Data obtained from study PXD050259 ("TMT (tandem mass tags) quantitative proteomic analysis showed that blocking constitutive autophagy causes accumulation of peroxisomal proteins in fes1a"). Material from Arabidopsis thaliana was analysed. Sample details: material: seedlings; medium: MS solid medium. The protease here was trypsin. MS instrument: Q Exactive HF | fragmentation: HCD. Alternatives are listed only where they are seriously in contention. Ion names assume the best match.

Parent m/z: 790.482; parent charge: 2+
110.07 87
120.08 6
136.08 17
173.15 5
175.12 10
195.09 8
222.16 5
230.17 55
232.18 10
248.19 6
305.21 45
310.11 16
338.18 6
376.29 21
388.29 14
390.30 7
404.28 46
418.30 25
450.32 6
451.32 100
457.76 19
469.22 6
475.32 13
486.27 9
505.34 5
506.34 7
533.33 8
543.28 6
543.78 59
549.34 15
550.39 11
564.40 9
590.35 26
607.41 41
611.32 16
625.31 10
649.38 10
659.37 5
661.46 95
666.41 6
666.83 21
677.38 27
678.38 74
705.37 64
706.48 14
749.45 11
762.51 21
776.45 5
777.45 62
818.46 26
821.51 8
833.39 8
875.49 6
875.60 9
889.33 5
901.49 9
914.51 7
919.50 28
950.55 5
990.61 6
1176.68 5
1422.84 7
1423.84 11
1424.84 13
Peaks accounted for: 451.32 = y1, 661.46 = y3, 705.37 = b4, 404.28 = b1, 305.21 = intact tag, 919.50 = b6, 677.38 = a4, 818.46 = b5, 590.35 = b3, 376.29 = a1, 762.51 = y4, 475.32 = b2, 901.49 = b6-H2O, 875.60 = y5, 564.40 = y2, 990.61 = y6, 1176.68 = y8
ID: (tmtpro)-VADDITPLK(tmtpro), near certain, 99%
PTMs: a TMTpro tag on the N-terminus and a TMTpro tag on K9; Molecular formula: C59[13C]14H124N12[15N]4O21; Bonds covered: 8 of 8; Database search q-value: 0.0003; Neutral mass: 1578.949 Da; Order not shown by the fragments: none